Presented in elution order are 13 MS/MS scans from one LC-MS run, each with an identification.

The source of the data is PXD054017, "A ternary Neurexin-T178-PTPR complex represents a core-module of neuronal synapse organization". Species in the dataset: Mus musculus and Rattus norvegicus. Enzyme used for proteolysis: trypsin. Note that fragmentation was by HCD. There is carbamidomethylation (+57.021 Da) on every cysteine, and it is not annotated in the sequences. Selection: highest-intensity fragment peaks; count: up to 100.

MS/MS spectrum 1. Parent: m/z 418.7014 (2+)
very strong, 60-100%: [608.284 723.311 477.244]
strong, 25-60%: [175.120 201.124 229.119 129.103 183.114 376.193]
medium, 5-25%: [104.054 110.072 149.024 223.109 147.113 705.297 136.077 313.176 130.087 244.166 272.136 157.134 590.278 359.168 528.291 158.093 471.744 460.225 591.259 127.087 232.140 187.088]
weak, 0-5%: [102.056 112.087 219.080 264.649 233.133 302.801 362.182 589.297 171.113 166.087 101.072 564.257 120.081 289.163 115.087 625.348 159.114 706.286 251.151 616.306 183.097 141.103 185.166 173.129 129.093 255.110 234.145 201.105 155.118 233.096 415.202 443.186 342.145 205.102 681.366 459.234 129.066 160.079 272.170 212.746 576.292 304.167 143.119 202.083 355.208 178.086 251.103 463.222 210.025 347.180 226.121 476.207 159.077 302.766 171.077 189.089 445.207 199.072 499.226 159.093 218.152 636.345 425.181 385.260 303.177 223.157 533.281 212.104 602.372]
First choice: LDMTSNR (confidence 0.99)
Error: +2.9 ppm
Matched peaks: {"608.28": "y5", "723.31": "y6", "477.24": "y4", "175.12": "y1", "201.12": "a2", "229.12": "b2", "376.19": "y3", "104.05": "imm. M", "705.30": "y6-H2O", "272.14": "y2-NH3", "590.28": "y5-H2O", "359.17": "y3-NH3", "158.09": "y1-NH3", "591.26": "y5-NH3", "112.09": "imm. R-NH3", "289.16": "y2", "706.29": "y6-NH3", "233.10": "internal-MT", "205.10": "internal-MT-CO", "459.23": "y4-H2O", "202.08": "internal-SN", "171.08": "internal-TS-H2O", "189.09": "internal-TS"}

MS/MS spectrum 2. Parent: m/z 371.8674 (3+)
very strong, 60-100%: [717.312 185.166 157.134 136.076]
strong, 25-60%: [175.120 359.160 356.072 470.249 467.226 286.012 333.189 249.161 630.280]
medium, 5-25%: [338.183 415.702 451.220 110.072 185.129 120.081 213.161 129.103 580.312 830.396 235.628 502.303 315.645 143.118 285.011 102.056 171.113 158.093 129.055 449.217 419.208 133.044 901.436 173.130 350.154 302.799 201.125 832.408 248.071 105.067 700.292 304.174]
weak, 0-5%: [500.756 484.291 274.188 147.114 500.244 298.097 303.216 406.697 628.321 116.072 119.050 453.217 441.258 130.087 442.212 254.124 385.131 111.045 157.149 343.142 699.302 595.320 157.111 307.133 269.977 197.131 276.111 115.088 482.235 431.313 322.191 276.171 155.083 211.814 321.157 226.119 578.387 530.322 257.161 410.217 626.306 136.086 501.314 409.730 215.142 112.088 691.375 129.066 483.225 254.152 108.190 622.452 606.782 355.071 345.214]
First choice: LVALSCHGTR (confidence 0.99)
Error: +3.9 ppm
Matched peaks: {"717.31": "y6", "185.17": "a2", "157.13": "internal-AL-CO", "175.12": "y1", "359.16": "y6^2", "470.25": "y4", "333.19": "y3", "630.28": "y5", "415.70": "y7^2", "451.22": "y8^2", "110.07": "imm. H", "185.13": "internal-AL", "213.16": "b2", "830.40": "y7", "235.63": "y4^2", "315.65": "y5^2", "143.12": "internal-VA-CO", "171.11": "internal-VA", "158.09": "y1-NH3", "133.04": "imm. C(cam)", "901.44": "y8", "173.13": "internal-LS-CO", "350.15": "y6-H2O^2", "201.13": "internal-LS", "248.07": "internal-SC", "700.29": "y6-NH3", "500.76": "y9^2", "298.10": "internal-CH", "406.70": "y7-H2O^2", "442.21": "y8-H2O^2", "385.13": "internal-SCH", "699.30": "y6-H2O", "307.13": "y5-NH3^2", "276.17": "y2", "112.09": "imm. R-NH3"}

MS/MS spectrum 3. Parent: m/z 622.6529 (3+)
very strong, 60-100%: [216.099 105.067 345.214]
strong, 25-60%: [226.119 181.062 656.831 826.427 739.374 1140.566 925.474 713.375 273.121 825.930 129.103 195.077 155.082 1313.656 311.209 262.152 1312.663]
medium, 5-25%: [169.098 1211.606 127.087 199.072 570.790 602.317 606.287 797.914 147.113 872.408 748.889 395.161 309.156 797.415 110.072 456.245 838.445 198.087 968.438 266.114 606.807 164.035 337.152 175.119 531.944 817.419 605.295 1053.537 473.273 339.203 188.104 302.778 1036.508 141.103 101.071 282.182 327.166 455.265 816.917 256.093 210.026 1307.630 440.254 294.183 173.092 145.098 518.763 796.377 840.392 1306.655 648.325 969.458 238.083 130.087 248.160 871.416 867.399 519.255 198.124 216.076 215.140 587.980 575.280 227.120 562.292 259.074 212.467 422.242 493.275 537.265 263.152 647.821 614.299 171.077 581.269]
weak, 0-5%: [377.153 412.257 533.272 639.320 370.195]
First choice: SQGPALTASQSVHEQPTK (confidence 0.99)
Error: +4.8 ppm
Matched peaks: {"216.10": "b2", "345.21": "y3", "226.12": "internal-QP", "656.83": "y12^2", "826.43": "y16^2+i", "739.37": "y6", "1140.57": "y10", "925.47": "y8", "713.38": "y13^2", "273.12": "b3", "825.93": "y16^2", "129.10": "y1-H2O", "155.08": "internal-GP", "1313.66": "y12+i", "1312.66": "y12", "169.10": "internal-PA", "1211.61": "y11", "127.09": "internal-GP-CO", "199.07": "b2-NH3", "570.79": "y10^2", "602.32": "y5", "797.91": "y15^2+i", "147.11": "y1", "748.89": "y14^2", "309.16": "internal-QPT-H2O", "797.42": "y15^2", "110.07": "imm. H", "456.25": "y4-NH3", "838.45": "y7", "198.09": "b2-H2O", "531.94": "y15^3", "817.42": "y16-NH3^2", "1053.54": "y9", "473.27": "y4", "339.20": "internal-GPAL", "188.10": "a2", "1036.51": "y9-NH3", "141.10": "internal-PA-CO", "101.07": "imm. Q", "282.18": "internal-PAL", "327.17": "internal-QPT", "455.27": "y4-H2O", "816.92": "y16-H2O^2", "256.09": "b3-NH3", "173.09": "internal-TA", "145.10": "internal-TA-CO", "518.76": "y9-NH3^2", "796.38": "b9-NH3", "648.33": "y12-NH3^2", "130.09": "y1-NH3", "248.16": "y2", "198.12": "internal-QP-CO", "215.14": "internal-LT", "227.12": "internal-QP+i", "537.27": "b6-NH3", "647.82": "y12-H2O^2", "370.20": "y6^2"}

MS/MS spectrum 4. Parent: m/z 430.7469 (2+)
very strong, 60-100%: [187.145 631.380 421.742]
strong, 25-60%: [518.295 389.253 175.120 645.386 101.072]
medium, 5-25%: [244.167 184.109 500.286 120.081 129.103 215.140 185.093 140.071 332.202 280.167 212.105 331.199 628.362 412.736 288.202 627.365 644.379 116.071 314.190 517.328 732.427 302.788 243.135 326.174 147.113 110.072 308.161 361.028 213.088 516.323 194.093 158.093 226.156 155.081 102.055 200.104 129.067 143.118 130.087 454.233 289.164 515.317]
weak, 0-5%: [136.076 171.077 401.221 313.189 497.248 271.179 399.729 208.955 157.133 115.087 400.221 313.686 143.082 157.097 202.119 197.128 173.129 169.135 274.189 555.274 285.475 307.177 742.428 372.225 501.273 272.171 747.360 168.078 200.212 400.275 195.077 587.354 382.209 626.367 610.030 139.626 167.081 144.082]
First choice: QTLETIR (confidence 0.99)
Error: +3.4 ppm
Matched peaks: {"187.15": "internal-TL-CO", "631.38": "y5", "421.74": "precursor-H2O^2", "518.30": "y4", "389.25": "y3", "175.12": "y1", "101.07": "a1", "500.29": "y4-H2O", "215.14": "internal-TL", "212.11": "b2-H2O", "288.20": "y2", "732.43": "y6", "243.14": "internal-LE", "326.17": "b3-NH3", "213.09": "b2-NH3", "158.09": "y1-NH3", "102.06": "imm. E", "454.23": "b4-H2O", "271.18": "y2-NH3", "202.12": "a2", "197.13": "internal-TL-H2O", "555.27": "b5-H2O", "372.23": "y3-NH3", "501.27": "y4-NH3"}

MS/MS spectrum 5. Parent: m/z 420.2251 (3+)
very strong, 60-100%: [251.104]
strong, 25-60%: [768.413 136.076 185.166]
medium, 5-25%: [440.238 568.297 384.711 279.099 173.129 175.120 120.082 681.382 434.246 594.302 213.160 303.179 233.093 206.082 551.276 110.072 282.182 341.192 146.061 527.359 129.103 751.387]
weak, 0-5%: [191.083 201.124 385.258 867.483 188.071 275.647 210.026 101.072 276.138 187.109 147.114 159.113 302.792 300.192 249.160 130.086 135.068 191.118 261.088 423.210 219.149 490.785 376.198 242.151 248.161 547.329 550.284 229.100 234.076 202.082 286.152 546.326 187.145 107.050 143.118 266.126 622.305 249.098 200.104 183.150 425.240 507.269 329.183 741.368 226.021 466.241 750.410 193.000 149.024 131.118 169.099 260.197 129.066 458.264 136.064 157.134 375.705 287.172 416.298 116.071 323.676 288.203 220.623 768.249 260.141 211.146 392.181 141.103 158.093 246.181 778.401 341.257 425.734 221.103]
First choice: DYLVSLQHQR (confidence 0.99)
Error: +5.5 ppm
Matched peaks: {"251.10": "a2", "768.41": "y6", "136.08": "imm. Y", "185.17": "internal-LV-CO", "440.24": "y3", "568.30": "y4", "384.71": "y6^2", "279.10": "b2", "173.13": "internal-SL-CO", "175.12": "y1", "681.38": "y5", "434.25": "y7^2", "213.16": "internal-LV", "303.18": "y2", "551.28": "y4-NH3", "110.07": "imm. H", "282.18": "internal-LVS-H2O", "341.19": "y5^2", "751.39": "y6-NH3", "201.12": "internal-SL", "867.48": "y7", "101.07": "imm. Q", "276.14": "y4-NH3^2", "187.11": "internal-VS", "159.11": "internal-VS-CO", "300.19": "internal-LVS", "261.09": "b2-H2O", "423.21": "y3-NH3", "490.79": "y8^2", "376.20": "y6-NH3^2", "242.15": "internal-LQ", "550.28": "y4-H2O", "286.15": "y2-NH3", "266.13": "internal-QH", "425.24": "y7-H2O^2", "507.27": "internal-LQHQ", "329.18": "internal-SLQ", "466.24": "internal-SLQH", "750.41": "y6-H2O", "169.10": "internal-VS-H2O", "375.71": "y6-H2O^2", "220.62": "y3^2", "392.18": "b3", "158.09": "y1-NH3", "425.73": "y7-NH3^2"}

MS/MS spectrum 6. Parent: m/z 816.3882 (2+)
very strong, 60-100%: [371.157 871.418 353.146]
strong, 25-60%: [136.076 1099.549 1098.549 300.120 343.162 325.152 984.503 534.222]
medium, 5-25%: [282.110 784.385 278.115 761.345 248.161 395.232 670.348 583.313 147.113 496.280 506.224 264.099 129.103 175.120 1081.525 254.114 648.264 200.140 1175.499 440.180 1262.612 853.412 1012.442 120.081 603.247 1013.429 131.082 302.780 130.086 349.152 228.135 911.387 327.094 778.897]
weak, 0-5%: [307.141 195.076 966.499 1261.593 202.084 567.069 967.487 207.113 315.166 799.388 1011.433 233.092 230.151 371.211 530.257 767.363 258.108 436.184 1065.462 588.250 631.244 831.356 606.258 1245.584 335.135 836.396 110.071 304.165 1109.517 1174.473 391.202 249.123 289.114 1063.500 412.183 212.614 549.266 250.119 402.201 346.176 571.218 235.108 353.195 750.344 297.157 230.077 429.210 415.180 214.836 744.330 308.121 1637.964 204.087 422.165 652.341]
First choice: (pyro)-QTSAYNISNSSTFTK (confidence 0.99)
Error: +8.8 ppm
Matched peaks: {"371.16": "b4", "871.42": "y8", "353.15": "b4-H2O", "136.08": "imm. Y", "1099.55": "y10+i", "1098.55": "y10", "300.12": "b3", "343.16": "a4", "984.50": "y9", "534.22": "b5", "282.11": "b3-H2O", "784.39": "y7", "278.12": "internal-YN", "761.35": "b7", "248.16": "y2", "395.23": "y3", "670.35": "y6", "583.31": "y5", "147.11": "y1", "496.28": "y4", "506.22": "a5", "129.10": "y1-H2O", "1081.53": "y10-NH3", "648.26": "b6", "200.14": "internal-NI-CO", "853.41": "y8-H2O", "120.08": "imm. F", "130.09": "y1-NH3", "349.15": "internal-AYN", "228.14": "internal-NI", "195.08": "b2-H2O", "966.50": "y9-H2O", "202.08": "internal-SN", "207.11": "internal-AY-CO", "315.17": "internal-NIS", "230.15": "y2-H2O", "767.36": "y7-NH3", "436.18": "internal-SAYN", "631.24": "b6-NH3", "831.36": "b8-NH3", "249.12": "internal-TF", "289.11": "internal-SNS", "250.12": "internal-YN-CO", "402.20": "internal-ISNS", "235.11": "internal-AY", "297.16": "internal-NIS-H2O", "429.21": "internal-NISN", "744.33": "b7-NH3"}

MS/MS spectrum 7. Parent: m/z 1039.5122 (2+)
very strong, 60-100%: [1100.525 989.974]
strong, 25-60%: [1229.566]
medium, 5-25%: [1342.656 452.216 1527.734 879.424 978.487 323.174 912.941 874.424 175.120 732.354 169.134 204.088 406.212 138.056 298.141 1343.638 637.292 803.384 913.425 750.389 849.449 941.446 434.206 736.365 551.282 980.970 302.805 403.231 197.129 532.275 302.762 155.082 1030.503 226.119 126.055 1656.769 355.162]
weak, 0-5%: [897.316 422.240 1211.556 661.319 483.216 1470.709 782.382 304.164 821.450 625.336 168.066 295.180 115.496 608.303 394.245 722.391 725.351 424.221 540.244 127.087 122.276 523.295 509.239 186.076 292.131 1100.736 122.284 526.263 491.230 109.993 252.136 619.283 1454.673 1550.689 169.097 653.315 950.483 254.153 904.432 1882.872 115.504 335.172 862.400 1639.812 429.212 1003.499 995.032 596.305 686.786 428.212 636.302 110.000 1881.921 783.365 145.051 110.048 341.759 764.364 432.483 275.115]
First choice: VPGPAEGQLEPEAAAEEVER (confidence 0.99)
Error: +6.5 ppm
Matched peaks: {"1100.53": "y10", "989.97": "y19^2", "1229.57": "y11", "1342.66": "y12", "452.22": "internal-PGPAE", "1527.73": "y14", "978.49": "b10", "323.17": "internal-PGPA", "912.94": "y17^2", "874.42": "y8", "175.12": "y1", "732.35": "y6", "169.13": "a2", "298.14": "internal-PAE", "803.38": "y7", "849.45": "b9", "941.45": "y18^2", "736.37": "b8", "551.28": "b6", "980.97": "y19-H2O^2", "403.23": "y3", "197.13": "b2", "532.28": "y4", "155.08": "internal-PG", "1030.50": "precursor-H2O^2", "226.12": "internal-GPA", "1656.77": "y15", "355.16": "internal-GPAE", "422.24": "b5", "1211.56": "y11-H2O", "661.32": "y5", "1470.71": "y13", "304.16": "y2", "821.45": "a9", "608.30": "b7", "394.25": "a5", "127.09": "internal-PG-CO", "509.24": "internal-PGPAEG", "252.14": "internal-PGP", "169.10": "internal-PA", "254.15": "b3", "904.43": "y17-NH3^2", "596.31": "internal-PAEGQL", "428.21": "internal-EGQL", "764.36": "y14^2"}

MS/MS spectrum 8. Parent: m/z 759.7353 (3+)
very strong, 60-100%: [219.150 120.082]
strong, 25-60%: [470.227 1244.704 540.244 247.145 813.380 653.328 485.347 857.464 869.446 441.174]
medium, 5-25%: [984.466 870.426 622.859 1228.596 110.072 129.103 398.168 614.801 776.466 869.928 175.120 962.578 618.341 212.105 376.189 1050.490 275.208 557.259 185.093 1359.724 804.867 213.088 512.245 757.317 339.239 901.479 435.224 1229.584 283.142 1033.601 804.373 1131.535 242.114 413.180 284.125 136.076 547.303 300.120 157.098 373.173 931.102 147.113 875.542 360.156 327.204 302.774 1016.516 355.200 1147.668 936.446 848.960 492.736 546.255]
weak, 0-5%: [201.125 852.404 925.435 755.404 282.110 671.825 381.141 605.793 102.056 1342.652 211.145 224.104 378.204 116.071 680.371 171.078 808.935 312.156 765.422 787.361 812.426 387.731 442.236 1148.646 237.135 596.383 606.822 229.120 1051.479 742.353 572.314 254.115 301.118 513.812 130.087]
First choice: FVETSPSGLDPNASVYQPLKK (confidence 0.99)
Error: +6.7 ppm
Matched peaks: {"219.15": "a2", "120.08": "imm. F", "470.23": "internal-PSGLD", "1244.70": "y11", "247.15": "b2", "485.35": "y4", "857.46": "y16^2", "622.86": "y11^2", "129.10": "y1-H2O", "398.17": "internal-DPNA", "776.47": "y6", "962.58": "y8", "376.19": "b3", "275.21": "y2", "1359.72": "y12", "339.24": "internal-PLK", "283.14": "internal-PNA", "1033.60": "y9", "242.11": "internal-PSG", "136.08": "imm. Y", "373.17": "internal-TSPS", "147.11": "y1", "875.54": "y7", "355.20": "internal-PSGL", "1147.67": "y10", "848.96": "y16-NH3^2", "546.26": "b5-H2O", "102.06": "imm. E", "224.10": "internal-PSG-H2O", "680.37": "y12^2", "808.94": "y15^2", "765.42": "y14^2", "787.36": "b8-H2O", "596.38": "y5-NH3", "130.09": "y1-NH3"}

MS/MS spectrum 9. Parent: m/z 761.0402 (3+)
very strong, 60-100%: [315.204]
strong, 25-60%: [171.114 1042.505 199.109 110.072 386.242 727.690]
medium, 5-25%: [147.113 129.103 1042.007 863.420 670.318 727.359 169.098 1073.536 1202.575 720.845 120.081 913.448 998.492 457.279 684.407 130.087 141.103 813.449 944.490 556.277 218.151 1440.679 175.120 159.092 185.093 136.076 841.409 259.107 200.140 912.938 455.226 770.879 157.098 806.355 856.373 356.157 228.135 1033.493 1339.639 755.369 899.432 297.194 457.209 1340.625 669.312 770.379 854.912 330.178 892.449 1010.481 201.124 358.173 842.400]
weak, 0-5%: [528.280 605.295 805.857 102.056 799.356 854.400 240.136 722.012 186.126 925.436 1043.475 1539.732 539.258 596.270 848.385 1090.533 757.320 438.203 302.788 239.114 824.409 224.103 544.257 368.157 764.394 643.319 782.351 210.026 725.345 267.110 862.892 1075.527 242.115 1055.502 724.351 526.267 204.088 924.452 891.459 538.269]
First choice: TPSGNVWVTHEEMENLAAPAK (confidence 0.99)
Error: +6.3 ppm
Protein: PTPRF interacting protein alpha 2 (Ppfia2, A0A8I6AM56)
Residues: 979-999
Organism: Rattus norvegicus
Matched peaks: {"315.20": "y3", "171.11": "a2", "1042.51": "y19^2+i", "199.11": "b2", "110.07": "imm. H", "386.24": "y4", "727.69": "y20^3+i", "147.11": "y1", "129.10": "y1-H2O", "1042.01": "y19^2", "863.42": "y15^2", "670.32": "y12^2", "727.36": "y20^3", "169.10": "internal-AP", "1073.54": "y10", "1202.58": "y11", "720.85": "y13^2", "998.49": "y18^2", "457.28": "y5", "684.41": "y7", "130.09": "y1-NH3", "141.10": "internal-AP-CO", "813.45": "y8", "944.49": "y9", "556.28": "b6", "218.15": "y2", "1440.68": "y13", "159.09": "imm. W", "185.09": "internal-PS", "259.11": "internal-SGN", "200.14": "y2-H2O", "455.23": "internal-PSGNV", "770.88": "y14^2+i", "157.10": "internal-PS-CO", "856.37": "b15^2", "356.16": "internal-PSGN", "228.14": "internal-NL", "1033.49": "y19-NH3^2", "1339.64": "y12", "755.37": "precursor-NH3^3", "297.19": "y3-H2O", "457.21": "b5", "669.31": "b12^2", "770.38": "y14^2", "854.91": "y15-NH3^2", "201.12": "y2-NH3", "358.17": "internal-SGNV", "528.28": "a6", "102.06": "imm. E", "799.36": "b14^2", "240.14": "internal-AAP", "925.44": "b9-NH3", "596.27": "b11-NH3^2", "1090.53": "y20^2", "239.11": "internal-TH", "824.41": "b8-NH3", "224.10": "internal-PSG-H2O", "368.16": "internal-THE", "267.11": "internal-HE", "242.12": "internal-PSG", "724.35": "b7-H2O", "924.45": "b9-H2O", "538.27": "b6-H2O"}

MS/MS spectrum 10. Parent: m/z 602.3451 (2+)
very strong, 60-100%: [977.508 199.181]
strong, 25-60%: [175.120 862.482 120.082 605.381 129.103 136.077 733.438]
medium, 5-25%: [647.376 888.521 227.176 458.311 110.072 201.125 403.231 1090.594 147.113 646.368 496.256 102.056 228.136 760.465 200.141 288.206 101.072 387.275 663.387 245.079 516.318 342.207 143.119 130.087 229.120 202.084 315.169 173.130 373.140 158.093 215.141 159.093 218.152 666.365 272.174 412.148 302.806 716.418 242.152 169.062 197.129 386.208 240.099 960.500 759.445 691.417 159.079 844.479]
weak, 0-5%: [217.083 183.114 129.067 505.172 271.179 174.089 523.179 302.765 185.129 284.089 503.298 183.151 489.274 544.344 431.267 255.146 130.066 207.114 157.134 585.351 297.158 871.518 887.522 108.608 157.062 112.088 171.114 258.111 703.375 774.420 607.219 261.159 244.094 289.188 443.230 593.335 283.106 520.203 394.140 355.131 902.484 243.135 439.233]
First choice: LLDEQFAVLR (confidence 0.99)
Error: +8.1 ppm
Matched peaks: {"977.51": "y8", "199.18": "a2", "175.12": "y1", "862.48": "y7", "120.08": "imm. F", "605.38": "y5", "733.44": "y6", "227.18": "b2", "458.31": "y4", "201.13": "internal-LD-CO", "1090.59": "y9", "102.06": "imm. E", "288.21": "y2", "101.07": "imm. Q", "387.28": "y3", "245.08": "internal-DE", "342.21": "b3", "143.12": "internal-AV-CO", "229.12": "internal-LD", "373.14": "internal-DEQ", "158.09": "y1-NH3", "716.42": "y6-NH3", "240.10": "internal-EQ-H2O", "844.48": "y7-H2O", "217.08": "internal-DE-CO", "271.18": "y2-NH3", "431.27": "internal-FAVL", "112.09": "imm. R-NH3", "171.11": "internal-AV", "258.11": "internal-EQ", "593.34": "precursor-H2O^2", "520.20": "internal-DEQF"}

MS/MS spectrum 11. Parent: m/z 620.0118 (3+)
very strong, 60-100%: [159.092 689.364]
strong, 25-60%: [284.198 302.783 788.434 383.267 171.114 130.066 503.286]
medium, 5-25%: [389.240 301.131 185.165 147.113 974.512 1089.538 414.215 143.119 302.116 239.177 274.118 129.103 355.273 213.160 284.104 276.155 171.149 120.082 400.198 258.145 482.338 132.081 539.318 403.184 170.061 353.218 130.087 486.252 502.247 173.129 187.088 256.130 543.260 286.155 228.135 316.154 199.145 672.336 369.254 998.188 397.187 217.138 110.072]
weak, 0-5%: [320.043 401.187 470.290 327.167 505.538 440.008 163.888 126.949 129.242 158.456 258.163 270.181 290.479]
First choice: VAIVVSSLDWVWNLEK (confidence 0.99)
Error: +5.3 ppm
Matched peaks: {"159.09": "imm. W", "689.36": "y5", "284.20": "b3", "788.43": "y6", "383.27": "b4", "171.11": "b2", "130.07": "y2-NH3^2", "503.29": "y4", "389.24": "y3", "301.13": "internal-WN", "185.17": "internal-IV-CO", "147.11": "y1", "974.51": "y7", "1089.54": "y8", "414.22": "internal-WNL", "143.12": "a2", "302.12": "internal-DW", "274.12": "internal-DW-CO", "129.10": "y1-H2O", "355.27": "a4", "213.16": "internal-IV", "276.16": "y2", "171.15": "internal-VV-CO", "400.20": "internal-VWN", "258.15": "y2-H2O", "482.34": "b5", "403.18": "internal-SSLD", "130.09": "y1-NH3", "486.25": "y4-NH3", "543.26": "internal-WNLE", "286.16": "internal-WV", "228.14": "internal-NL", "316.15": "internal-SLD", "199.15": "internal-VV", "672.34": "y5-NH3", "258.16": "internal-WV-CO"}

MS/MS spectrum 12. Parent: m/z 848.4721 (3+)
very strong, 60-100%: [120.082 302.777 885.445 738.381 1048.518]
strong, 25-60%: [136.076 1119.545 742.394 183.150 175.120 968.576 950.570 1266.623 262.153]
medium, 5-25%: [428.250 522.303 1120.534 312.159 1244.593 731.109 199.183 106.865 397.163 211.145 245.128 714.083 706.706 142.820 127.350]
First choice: LISGIGIGGSLPIVFAYFSEFLSR (confidence 0.90)
Error: +4.3 ppm
Matched peaks: {"120.08": "imm. F", "885.45": "y7", "738.38": "y6", "1048.52": "y8", "136.08": "imm. Y", "1119.55": "y9", "183.15": "internal-LP-CO", "175.12": "y1", "968.58": "b11", "950.57": "b11-H2O", "1266.62": "y10", "262.15": "y2", "522.30": "y4", "199.18": "a2", "211.15": "internal-LP", "245.13": "y2-NH3"}

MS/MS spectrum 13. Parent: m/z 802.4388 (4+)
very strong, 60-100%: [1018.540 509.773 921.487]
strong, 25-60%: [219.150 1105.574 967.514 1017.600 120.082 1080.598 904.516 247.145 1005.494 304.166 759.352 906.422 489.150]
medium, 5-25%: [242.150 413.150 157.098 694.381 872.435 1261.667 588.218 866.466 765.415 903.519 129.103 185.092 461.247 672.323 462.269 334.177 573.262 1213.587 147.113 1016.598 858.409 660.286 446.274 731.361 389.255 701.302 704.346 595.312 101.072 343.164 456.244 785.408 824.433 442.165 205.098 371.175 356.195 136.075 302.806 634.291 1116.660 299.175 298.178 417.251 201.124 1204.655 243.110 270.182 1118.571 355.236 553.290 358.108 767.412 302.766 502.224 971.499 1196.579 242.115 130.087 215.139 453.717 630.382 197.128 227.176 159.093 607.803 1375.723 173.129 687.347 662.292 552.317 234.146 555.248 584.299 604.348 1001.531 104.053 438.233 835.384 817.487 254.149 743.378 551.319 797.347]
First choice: FVSPLCMAVLTTASIIQLGVSPPGYSAWIK (confidence 0.90)
Error: +10.6 ppm
Matched peaks: {"1018.54": "y9", "509.77": "y9^2", "921.49": "y8", "219.15": "a2", "1105.57": "y10", "120.08": "imm. F", "247.15": "b2", "1005.49": "b9", "906.42": "b8", "1261.67": "y12", "129.10": "y1-H2O", "461.25": "y8^2", "672.32": "internal-PLCMAV", "334.18": "b3", "147.11": "y1", "446.27": "y3", "704.35": "b6", "101.07": "imm. Q", "824.43": "y7", "371.18": "internal-PLC", "136.08": "imm. Y", "299.18": "internal-QLG", "298.18": "internal-SPL", "270.18": "internal-LGV", "1118.57": "b10", "355.24": "internal-IIQ", "553.29": "y10^2", "767.41": "y6", "130.09": "y1-NH3", "159.09": "imm. W", "662.29": "internal-PGYSAW", "604.35": "y5", "104.05": "imm. M", "835.38": "b7"}